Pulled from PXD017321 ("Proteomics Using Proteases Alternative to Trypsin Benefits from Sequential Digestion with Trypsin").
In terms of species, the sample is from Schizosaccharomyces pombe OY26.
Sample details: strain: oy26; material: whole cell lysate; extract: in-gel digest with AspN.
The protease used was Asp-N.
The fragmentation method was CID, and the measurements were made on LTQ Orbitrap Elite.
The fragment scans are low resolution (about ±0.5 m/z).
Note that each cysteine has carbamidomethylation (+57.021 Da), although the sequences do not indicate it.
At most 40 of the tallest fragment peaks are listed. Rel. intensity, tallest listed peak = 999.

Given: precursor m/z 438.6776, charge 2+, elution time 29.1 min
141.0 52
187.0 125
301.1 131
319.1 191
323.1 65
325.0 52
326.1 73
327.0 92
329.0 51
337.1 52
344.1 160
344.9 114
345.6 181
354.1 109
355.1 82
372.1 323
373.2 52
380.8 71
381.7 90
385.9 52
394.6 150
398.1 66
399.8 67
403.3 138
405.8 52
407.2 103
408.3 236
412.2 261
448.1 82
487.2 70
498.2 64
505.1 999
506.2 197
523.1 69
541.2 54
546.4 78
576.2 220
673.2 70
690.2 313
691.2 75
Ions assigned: 319.1 is y2 | 448.1 is y3 | 505.1 is y4 | 576.2 is y5 | 690.2 is y6 | 345.6 is y6²⁺ | 403.3 is y7²⁺ | 187.0 is b2 | 301.1 is b3 | 372.1 is b4 | 487.2 is y4-H2O | 673.2 is y6-NH3 | 354.1 is b4-H2O | 541.2 is b6-NH3 | 344.1 is a4 | 373.2 is b4 iso1 | 506.2 is y4 iso1 | 691.2 is y6 iso1
First choice: ADNAGEYH
Assignment confidence: confident
Alternative assignments: none
Modifications: none | Intensity explained: 64% | Bonds covered: 6 of 7 | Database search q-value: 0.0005 | Protein: Plasma membrane ATPase 1 (pma1, P09627) | Position in protein: 2-9 | Neutral mass: 875.341 Da